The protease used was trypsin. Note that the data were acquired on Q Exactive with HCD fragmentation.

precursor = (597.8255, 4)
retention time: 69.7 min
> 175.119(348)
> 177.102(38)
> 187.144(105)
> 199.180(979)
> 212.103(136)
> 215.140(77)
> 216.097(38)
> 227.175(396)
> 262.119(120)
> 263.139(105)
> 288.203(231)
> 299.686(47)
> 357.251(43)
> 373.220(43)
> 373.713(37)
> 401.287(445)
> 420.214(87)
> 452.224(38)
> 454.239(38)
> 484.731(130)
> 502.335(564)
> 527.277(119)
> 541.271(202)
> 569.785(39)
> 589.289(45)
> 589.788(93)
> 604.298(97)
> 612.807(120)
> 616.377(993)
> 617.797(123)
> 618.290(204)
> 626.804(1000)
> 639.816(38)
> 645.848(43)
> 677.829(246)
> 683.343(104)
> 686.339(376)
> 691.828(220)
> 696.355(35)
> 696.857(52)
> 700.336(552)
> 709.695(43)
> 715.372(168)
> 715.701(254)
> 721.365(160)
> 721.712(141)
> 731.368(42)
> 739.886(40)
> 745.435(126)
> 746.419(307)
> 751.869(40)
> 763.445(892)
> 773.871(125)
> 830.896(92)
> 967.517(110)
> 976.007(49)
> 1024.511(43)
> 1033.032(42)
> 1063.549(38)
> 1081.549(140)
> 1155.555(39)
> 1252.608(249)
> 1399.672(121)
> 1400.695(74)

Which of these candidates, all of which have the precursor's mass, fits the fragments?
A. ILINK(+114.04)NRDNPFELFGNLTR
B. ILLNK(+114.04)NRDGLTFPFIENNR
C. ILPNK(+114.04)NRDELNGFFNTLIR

Choice C (ILPNK(+114.04)NRDELNGFFNTLIR). Series b and y, matched ions: 4 for A, 4 for B and 11 for C.

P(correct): 0.99
Fragment annotation:
175.119,y1
187.144,int(TL-CO)
199.180,a2
212.103,int(PN)
215.140,int(TL)
216.097,int(NT)
227.175,b2
262.119,int(FN)
288.203,y2
299.686,y5-H2O++
373.220,y6-H2O++
373.713,y6-NH3++
401.287,y3
454.239,int(PNK(+114.04))
502.335,y4
616.377,y5
645.848,b10-NH3++
731.368,b12-NH3++
739.886,b12++
745.435,y6-H2O
746.419,y6-NH3
763.445,y6
976.007,y15++
1024.511,y16-NH3++
1033.032,y16++
1081.549,y17++